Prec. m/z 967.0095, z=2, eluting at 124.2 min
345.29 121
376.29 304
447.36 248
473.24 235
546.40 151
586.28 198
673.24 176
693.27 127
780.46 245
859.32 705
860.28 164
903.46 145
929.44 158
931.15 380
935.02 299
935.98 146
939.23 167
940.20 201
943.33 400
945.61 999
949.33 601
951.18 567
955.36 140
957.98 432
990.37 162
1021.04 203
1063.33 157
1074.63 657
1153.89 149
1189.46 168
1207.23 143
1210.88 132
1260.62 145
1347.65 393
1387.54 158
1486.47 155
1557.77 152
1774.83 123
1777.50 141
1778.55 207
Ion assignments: 376.29 y1, 447.36 y2, 546.40 y3, 693.27 y4, 780.46 y5, 943.33 y6, 1074.63 y7, 1189.46 y8, 1260.62 y9, 1347.65 y10, 345.29 b1, 473.24 b2, 586.28 b3, 673.24 b4, 859.32 b6, 990.37 b7, 1387.54 b10, 1486.47 b11, 1557.77 b12, 957.98 parent-H2O(2+), 860.28 b6+i
Candidates, best first:
#1 [TMT6plex]-DQLSADMYSFVAK[TMT6plex] (prob. 0.99)
Modifications: a TMT 6/10/11-plex tag on the N-terminus and a TMT 6/10/11-plex tag on K13
Formula: C81[13C]8H139N17[15N]2O26S
Theoretical neutral mass: 1932.0068 Da
Mass error: -1.2 ppm
Backbone bonds with an ion: 12 of 12
Organism: Mus musculus
Neutral mass: 1932.004 Da

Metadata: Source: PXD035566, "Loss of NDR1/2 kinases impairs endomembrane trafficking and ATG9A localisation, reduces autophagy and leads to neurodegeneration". Sample organism: Mus musculus. The sample: strain: C57BL/6J background; material: hippocampus; time: postnatal day 20; extract: total proteome (phospho-enrichment flow-through), high-pH reversed-phase fraction; tmt mix: 5 control and 5 Ndr1/2 double knockout hippocampi; fraction: high-pH fraction 4. The enzyme used for digestion was trypsin. Which instrument and fragmentation? Orbitrap Eclipse and CID. Expect fragment mass errors of up to 0.5 m/z.